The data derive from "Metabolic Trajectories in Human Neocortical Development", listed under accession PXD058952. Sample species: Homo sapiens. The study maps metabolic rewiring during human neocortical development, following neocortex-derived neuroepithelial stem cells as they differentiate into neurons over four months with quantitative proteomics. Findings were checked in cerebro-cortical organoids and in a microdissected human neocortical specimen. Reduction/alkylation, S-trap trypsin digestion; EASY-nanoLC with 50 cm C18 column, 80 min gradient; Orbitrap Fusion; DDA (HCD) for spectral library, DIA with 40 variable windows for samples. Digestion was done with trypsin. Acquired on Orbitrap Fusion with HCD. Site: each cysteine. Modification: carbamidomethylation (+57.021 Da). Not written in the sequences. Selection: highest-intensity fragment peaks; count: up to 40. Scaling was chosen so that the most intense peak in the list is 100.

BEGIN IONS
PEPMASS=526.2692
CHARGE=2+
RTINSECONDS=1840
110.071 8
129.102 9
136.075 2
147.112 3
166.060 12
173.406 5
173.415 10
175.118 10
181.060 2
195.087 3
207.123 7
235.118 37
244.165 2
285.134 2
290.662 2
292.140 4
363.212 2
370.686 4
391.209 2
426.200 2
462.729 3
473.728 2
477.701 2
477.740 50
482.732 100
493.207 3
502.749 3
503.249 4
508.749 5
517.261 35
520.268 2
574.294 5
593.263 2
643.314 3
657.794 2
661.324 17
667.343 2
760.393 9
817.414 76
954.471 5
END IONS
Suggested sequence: PHGVSGVQDR (99%)
Modified residues: none
Theoretical neutral mass: 1050.5207 Da
Precursor error: +3.0 ppm
Share of listed intensity explained: 59%
Backbone bonds with an ion: 6 of 9
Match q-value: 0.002
Protein match: Dihydropyrimidinase-related protein 5 (DPYSL5, Q9BPU6)
Location: 345-354
Taxon: Homo sapiens
Neutral mass: 1050.524 Da
Peptide ends: one end was not made by the enzyme
Order not fixed by the main ion series: G6-D9
What each peak is: 817.414 -> y8+; 477.740 -> y9++; 235.118 -> b2+; 517.261 -> precursor-H2O++; 661.324 -> y6+; 175.118 -> y1+; 760.393 -> y7+; 110.071 -> H immonium; 207.123 -> a2+; 954.471 -> y9+; 574.294 -> y5+; 292.140 -> b3+; 195.087 -> int HG; 643.314 -> y6-H2O+; 391.209 -> b4+; 363.212 -> a4+